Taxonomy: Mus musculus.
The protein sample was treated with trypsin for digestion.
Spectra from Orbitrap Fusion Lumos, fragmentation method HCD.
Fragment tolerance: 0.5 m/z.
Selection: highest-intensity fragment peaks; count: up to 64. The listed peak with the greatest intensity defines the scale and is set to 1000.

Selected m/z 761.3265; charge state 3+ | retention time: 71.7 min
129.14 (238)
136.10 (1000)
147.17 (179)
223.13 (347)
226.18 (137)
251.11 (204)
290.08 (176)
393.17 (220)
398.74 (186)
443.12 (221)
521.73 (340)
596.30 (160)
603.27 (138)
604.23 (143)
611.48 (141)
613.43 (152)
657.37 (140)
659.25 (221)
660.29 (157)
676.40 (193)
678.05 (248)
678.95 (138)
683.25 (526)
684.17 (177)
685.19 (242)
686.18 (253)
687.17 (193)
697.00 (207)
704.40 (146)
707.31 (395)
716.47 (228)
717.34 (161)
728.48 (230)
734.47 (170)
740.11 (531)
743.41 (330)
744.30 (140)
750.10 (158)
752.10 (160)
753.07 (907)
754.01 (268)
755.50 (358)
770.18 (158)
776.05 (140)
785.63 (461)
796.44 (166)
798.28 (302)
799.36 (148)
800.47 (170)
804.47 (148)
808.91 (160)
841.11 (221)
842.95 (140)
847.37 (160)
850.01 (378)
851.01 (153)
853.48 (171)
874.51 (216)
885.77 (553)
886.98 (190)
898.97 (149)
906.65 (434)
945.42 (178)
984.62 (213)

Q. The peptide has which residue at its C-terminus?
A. Arginine (R)

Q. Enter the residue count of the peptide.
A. A total of 18 residues.

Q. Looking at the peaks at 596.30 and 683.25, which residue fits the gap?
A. The interval measures 86.95 and matches serine (S), residue mass 87.03.

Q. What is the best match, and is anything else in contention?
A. YSGYLEHM(+15.99)DKPFDSNC(+57.02)FR (prob. 0.99)

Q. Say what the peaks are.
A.
- 136.10: Imm-Y
- 223.13: a2
- 251.11: b2
- 290.08: b3-H2O
- 521.73: y8++
- 596.30: y4
- 683.25: y5
- 684.17: y5 isotope
- 707.31: y17+++
- 755.50: prec-H2O+++
- 785.63: y12++
- 798.28: y6
- 799.36: y6 isotope
- 800.47: b13++
- 850.01: y13++
- 906.65: y14++
- 945.42: y7

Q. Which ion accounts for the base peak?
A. m/z 136.10, ion Imm-Y, the immonium ion of tyrosine.

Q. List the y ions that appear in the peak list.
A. y4, y5, y6, y7, y8, y12, y13, y14 and y17.

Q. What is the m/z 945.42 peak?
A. m/z 945.42 corresponds to y7, i.e. the last 7 residues (FDSNCFR), charge 1+.